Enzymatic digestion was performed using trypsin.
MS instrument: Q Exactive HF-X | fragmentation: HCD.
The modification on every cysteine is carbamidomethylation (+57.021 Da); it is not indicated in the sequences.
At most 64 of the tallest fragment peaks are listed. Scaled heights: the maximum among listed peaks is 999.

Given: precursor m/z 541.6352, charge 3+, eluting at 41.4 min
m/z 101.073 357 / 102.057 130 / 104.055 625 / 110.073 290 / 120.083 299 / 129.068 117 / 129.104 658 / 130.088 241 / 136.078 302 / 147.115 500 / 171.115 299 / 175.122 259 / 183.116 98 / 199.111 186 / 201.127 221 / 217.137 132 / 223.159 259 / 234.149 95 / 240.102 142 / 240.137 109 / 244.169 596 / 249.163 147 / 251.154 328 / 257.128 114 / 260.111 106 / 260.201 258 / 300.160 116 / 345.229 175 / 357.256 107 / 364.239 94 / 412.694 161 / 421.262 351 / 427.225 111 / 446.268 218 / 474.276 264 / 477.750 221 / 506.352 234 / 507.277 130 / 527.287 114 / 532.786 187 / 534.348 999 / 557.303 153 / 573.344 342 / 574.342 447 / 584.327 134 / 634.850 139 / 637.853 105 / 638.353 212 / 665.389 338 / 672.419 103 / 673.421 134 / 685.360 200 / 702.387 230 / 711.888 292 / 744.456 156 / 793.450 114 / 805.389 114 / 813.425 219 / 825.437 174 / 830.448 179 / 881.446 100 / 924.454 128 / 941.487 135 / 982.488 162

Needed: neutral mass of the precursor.
1621.884 Da [(m/z − 1.00728) × 3].

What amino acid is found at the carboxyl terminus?
Lysine [K].

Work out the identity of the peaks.
y1 +K at 147.12, y2 +I at 260.20, y4 +GE at 446.27, y6 +QQ at 702.39, y7 +Q at 830.45, b2 +HI at 251.15, b3 +I at 364.24, b4 +G at 421.26, b5 +L at 534.35, b6 +M at 665.39, b7 +Q at 793.45, y1-H2O at 129.10, y1-NH3 at 130.09, y5-NH3 at 557.30, y6-NH3 at 685.36, y7-NH3 at 813.43, y8-NH3 at 941.49, a2 at 223.16, a5 at 506.35, internal-GEI at 300.16, Q immonium at 101.07, E immonium at 102.06, M immonium at 104.06, H immonium at 110.07

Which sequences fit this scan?
HIIGLMQQQQGEIK (99%)

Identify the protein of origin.
ABC transporter (ATP-binding protein) (ecsA, A0A2X0QRP1, Brochothrix thermosphacta), residues 54 to 67 (shared; other genes: 1).

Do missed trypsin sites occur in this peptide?
No missed sites.